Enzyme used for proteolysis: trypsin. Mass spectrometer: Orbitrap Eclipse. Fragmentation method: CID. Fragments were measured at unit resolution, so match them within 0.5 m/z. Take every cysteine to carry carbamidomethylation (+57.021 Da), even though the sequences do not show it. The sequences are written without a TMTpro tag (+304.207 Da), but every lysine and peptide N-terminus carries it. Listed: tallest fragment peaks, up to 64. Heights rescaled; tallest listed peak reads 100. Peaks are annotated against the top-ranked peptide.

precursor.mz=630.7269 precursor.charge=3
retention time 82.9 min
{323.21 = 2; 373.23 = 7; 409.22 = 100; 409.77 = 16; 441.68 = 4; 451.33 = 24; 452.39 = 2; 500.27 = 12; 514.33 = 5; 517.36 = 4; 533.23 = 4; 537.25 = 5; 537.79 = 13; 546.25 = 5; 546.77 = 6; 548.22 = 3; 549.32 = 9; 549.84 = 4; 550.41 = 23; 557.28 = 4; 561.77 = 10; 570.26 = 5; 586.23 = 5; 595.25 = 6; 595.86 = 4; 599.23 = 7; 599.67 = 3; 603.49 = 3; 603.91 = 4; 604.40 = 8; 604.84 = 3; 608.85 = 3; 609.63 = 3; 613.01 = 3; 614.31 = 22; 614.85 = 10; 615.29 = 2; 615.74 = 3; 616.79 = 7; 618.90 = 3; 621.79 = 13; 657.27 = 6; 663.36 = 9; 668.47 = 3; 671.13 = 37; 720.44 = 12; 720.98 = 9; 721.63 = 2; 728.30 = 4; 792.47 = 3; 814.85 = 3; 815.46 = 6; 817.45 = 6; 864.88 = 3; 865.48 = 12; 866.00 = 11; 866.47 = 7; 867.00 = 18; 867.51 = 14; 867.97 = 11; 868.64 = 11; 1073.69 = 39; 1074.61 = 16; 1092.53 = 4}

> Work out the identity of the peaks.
[(451.33, "y1 +K"), (550.41, "y2 +V"), (663.36, "y3 +L"), (792.47, "y4 +E"), (1073.69, "y7 +PLA"), (537.79, "y7(2+)"), (817.45, "b4"), (409.22, "b4(2+)"), (514.33, "b6(2+) +PL"), (549.84, "b7(2+) +A"), (614.31, "b8(2+) +E"), (671.13, "b9(2+) +L"), (720.44, "b10(2+) +V"), (452.39, "y1 13C"), (1074.61, "y7 13C")]

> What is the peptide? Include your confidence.
RLQDPLAELVK (prob. 99%)

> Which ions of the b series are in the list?
b4, b6, b7, b8, b9 and b10.

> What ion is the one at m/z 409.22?
The annotation at m/z 409.22 is b4(2+), which stands for the first 4 residues (RLQD), charge 2+.